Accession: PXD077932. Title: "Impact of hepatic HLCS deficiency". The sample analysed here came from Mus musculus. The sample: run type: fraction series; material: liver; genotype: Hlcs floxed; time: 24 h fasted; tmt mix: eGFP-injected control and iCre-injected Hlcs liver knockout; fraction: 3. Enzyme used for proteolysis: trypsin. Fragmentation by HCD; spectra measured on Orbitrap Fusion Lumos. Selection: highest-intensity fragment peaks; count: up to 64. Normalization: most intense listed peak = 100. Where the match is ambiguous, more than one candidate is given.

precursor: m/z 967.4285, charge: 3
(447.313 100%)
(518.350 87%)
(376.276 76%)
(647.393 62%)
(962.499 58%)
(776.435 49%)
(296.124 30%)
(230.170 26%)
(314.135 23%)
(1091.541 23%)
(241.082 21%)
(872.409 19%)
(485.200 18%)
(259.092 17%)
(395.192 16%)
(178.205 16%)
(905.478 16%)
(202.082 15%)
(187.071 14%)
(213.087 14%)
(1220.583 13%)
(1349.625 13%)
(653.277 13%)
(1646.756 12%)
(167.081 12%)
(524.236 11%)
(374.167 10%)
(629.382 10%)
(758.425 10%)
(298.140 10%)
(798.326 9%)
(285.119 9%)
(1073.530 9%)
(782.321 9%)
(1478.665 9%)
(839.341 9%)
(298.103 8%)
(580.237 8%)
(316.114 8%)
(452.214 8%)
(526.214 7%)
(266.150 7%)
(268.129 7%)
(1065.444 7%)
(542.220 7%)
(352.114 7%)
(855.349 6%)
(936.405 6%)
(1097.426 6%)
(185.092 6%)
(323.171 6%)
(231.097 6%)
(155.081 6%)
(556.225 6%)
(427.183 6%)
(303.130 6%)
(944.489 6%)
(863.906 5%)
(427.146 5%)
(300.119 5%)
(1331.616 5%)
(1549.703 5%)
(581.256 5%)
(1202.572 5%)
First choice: NSTPSEPDSGQGPPAEEEEGEEEAAK(tmt)
Chance of being right: 99%
Elemental formula: C115[13C]4H183N30[15N]O53 | Calculated monoisotopic mass: 2899.2682 Da | Mass error: -1.6 ppm | Share of listed intensity explained: 88% | Bond coverage: 16 of 25 | Species: Mus musculus
Peak identities: 447.31 is y2; 518.35 is y3; 376.28 is y1; 647.39 is y4; 962.50 is y7; 776.44 is y5; 296.12 is internal-PSE-H2O; 230.17 is cleaved tag; 314.14 is internal-PSE; 1091.54 is y8; 241.08 is internal-EE-H2O; 872.41 is y14++; 485.20 is internal-PDSGQ; 259.09 is internal-EE; 395.19 is internal-PPAE; 905.48 is y6; 202.08 is b2; 187.07 is internal-EG; 213.09 is internal-PD; 1220.58 is y9; 1349.63 is y10; 653.28 is internal-PPAEEE; 1646.76 is y13; 167.08 is internal-PS-H2O; 524.24 is internal-PPAEE; 629.38 is y4-H2O; 758.43 is y5-H2O; 298.14 is internal-PAE; 285.12 is b3-H2O; 1073.53 is y8-H2O; 1478.67 is y11; 298.10 is internal-EEG-H2O; 316.11 is internal-EEG; 526.21 is internal-PSEPD; 266.15 is internal-PPA; 542.22 is internal-PDSGQG; 185.09 is internal-PS; 323.17 is internal-GPPA; 231.10 is internal-EE-CO; 155.08 is internal-GP; 556.23 is internal-PAEEE; 427.18 is internal-PAEE; 303.13 is b3; 944.49 is y7-H2O; 300.12 is internal-PDS; 1331.62 is y10-H2O; 1549.70 is y12; 1202.57 is y9-H2O